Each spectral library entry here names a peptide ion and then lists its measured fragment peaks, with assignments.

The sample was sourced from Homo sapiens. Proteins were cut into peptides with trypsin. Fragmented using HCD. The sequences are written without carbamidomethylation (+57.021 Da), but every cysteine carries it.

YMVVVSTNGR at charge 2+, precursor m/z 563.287
[120.081,1.5] [129.102,2.6] [136.076,18.3] [Imm-Y] [164.363,2.0] [171.150,11.2] [internal-VV-CO]
[174.091,1.7] [175.119,1.9] [y1] [199.145,12.1] [internal-VV] [203.121,2.2] [217.315,2.6]
[219.113,55.4] [219.132,3.5] [229.088,2.1] [267.116,73.2] [a2] [267.144,3.2]
[294.952,3.2] [295.111,100.0] [b2] [295.142,5.1] [330.183,2.9] [internal-MVV] [330.922,4.1]
[346.184,5.5] [y3] [362.207,4.2] [394.180,42.2] [b3] [447.230,9.8] [y4] [465.252,5.4] [a4]
[493.250,15.8] [b4] [534.264,69.1] [y5] [553.891,4.7] [633.334,91.1] [y6] [679.306,4.8]
[732.402,68.2] [y7] [831.469,56.2] [y8] [941.437,4.6]
ID confidence: 99%

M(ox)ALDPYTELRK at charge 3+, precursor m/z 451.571
[120.082,13.3] [127.088,3.8] [136.077,24.2] [Imm-Y] [147.113,3.8] [y1] [191.086,14.4] [a2]
[195.114,2.6] [219.081,7.3] [b2] [219.150,5.0] [233.130,3.2] [235.109,3.5]
[263.104,5.0] [323.699,5.9] [y5(2+)] [327.697,5.8] [332.167,3.2] [b3] [383.195,11.5] [b4-CH4SO]
[415.219,4.1] [415.551,4.3] [416.300,7.1] [y3] [423.890,8.7] [424.232,12.6]
[430.237,100.0] [precursor-CH4SO(3+)] [444.753,9.4] [y7-H2O(2+)] [445.566,3.2] [precursor-H2O(3+)] [445.895,8.5] [precursor-NH3(3+)] [447.193,8.0] [b4]
[453.758,49.4] [y7(2+)] [480.249,8.3] [b5-CH4SO] [511.273,17.8] [y8(2+)] [544.246,6.1] [b5] [545.344,11.8] [y4]
[567.814,14.1] [y9(2+)] [603.333,10.4] [y10(2+)] [608.325,6.1] [641.335,7.3] [643.313,3.2] [b6-CH4SO]
[646.392,23.7] [y5] [654.388,5.8] [756.364,7.9] [809.454,3.0] [y6] [906.512,2.7] [y7]
ID confidence: 99%

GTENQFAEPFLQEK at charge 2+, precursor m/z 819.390
[120.082,10.7] [Imm-F] [129.103,22.2] [y1-H2O] [141.066,11.6] [b2-H2O] [147.113,25.5] [y1] [159.077,6.1] [b2]
[169.134,25.1] [197.129,7.8] [226.082,9.4] [internal-EN-H2O] [243.109,21.8] [internal-NQ] [244.092,6.2] [internal-EN]
[244.165,5.8] [258.145,11.0] [y2-H2O] [262.139,7.1] [270.108,8.7] [b3-H2O] [276.156,8.4] [y2]
[373.151,8.8] [386.205,8.1] [y3-H2O] [387.188,22.0] [y3-NH3] [404.215,11.0] [y3] [486.276,6.7] [internal-PFLQ]
[495.186,6.4] [513.199,10.1] [b5-NH3] [517.298,19.1] [y4] [530.221,8.7] [b5] [660.269,7.9] [b6-NH3]
[714.405,28.5] [761.417,100.0] [y6] [768.374,7.6] [802.383,6.4] [872.459,9.1] [y7-H2O]
[890.469,26.8] [y7] [910.379,6.3] [915.410,8.0] [931.441,10.2] [961.503,74.2] [y8]
[1043.455,27.8] [1094.499,11.3] [1108.583,44.7] [1218.596,7.8] [1219.596,9.0] [y10-NH3]
ID confidence: 90%

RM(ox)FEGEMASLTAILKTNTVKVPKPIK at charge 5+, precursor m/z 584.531
[120.081,39.6] [Imm-F] [129.102,50.5] [y1-H2O] [130.050,17.7] [130.087,7.2] [y1-NH3] [147.113,16.8] [y1]
[170.045,13.3] [173.129,32.4] [175.090,16.1] [187.071,31.4] [internal-EG] [191.118,14.0]
[226.155,16.6] [internal-PK] [304.144,15.3] [b2] [339.238,12.4] [y3-H2O] [355.199,23.4] [357.250,38.8] [y3]
[423.217,24.0] [a3] [451.215,33.9] [b3] [516.256,16.9] [b4-CH4SO] [573.280,11.4] [b5-CH4SO] [580.254,42.2] [b4]
[581.361,12.5] [582.398,57.1] [y5] [612.888,19.7] [y11(2+)] [637.276,41.4] [b5] [645.750,10.1]
[651.083,27.3] [y18(3+)] [669.086,12.1] [674.760,33.9] [y19(3+)] [676.931,15.8] [y12(2+)] [677.434,19.5] [y12(2+) isotope]
[681.464,24.0] [y6] [702.321,39.2] [b6-CH4SO] [733.479,36.8] [y13(2+)] [766.313,100.0] [b6] [790.021,7.3] [y14(2+)]
[809.560,21.7] [y7] [825.542,28.7] [y15(2+)] [876.062,33.3] [y16(2+)] [897.363,17.2] [b7] [976.128,7.2] [y18(2+)]
ID confidence: 99%